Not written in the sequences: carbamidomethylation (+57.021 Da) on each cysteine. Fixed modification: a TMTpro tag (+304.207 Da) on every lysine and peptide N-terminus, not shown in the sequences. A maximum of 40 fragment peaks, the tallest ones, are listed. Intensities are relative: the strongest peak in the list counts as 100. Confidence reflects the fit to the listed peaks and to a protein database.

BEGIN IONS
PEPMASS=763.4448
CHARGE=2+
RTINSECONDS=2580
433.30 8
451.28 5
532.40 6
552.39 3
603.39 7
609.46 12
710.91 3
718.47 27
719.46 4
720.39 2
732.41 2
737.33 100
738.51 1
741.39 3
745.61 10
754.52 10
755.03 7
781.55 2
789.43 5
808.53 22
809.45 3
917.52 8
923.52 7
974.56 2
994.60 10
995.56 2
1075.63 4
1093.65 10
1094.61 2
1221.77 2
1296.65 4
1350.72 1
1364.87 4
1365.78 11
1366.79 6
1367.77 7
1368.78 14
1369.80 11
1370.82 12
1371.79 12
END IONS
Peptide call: QVADAQGTK - 99%
Elemental formula: C53[13C]14H114N14[15N]4O21
Calculated monoisotopic mass: 1524.8757 Da
Precursor error: -0.4 ppm
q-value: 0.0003
Protein: Secreted protein (KY5_4572c, A0A291QCS6)
Residues: 156-164
Order not shown by the fragments: none
Identified fragments: y1 = 451.28; b2 = 532.40; y2 = 552.39; b3 = 603.39; y3 = 609.46; b4 = 718.47; y4 = 737.33; y4 M+1 = 738.51; precursor-H2O++ = 754.52; b5 = 789.43; y5 = 808.53; y5 M+1 = 809.45; b6 = 917.52; y6 = 923.52; b7 = 974.56; y7 = 994.60; y7 M+1 = 995.56; y8 = 1093.65; y8 M+1 = 1094.61

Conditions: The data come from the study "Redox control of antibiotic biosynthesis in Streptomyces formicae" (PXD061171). The sample was obtained from Streptomyces formicae. Experimental condition: material: whole-cell biomass; medium: SFM agar; time: 5 days growth. Digestion enzyme: trypsin. Acquisition details: instrument Orbitrap Eclipse, fragmentation CID. Expect fragment mass errors of up to 0.5 m/z.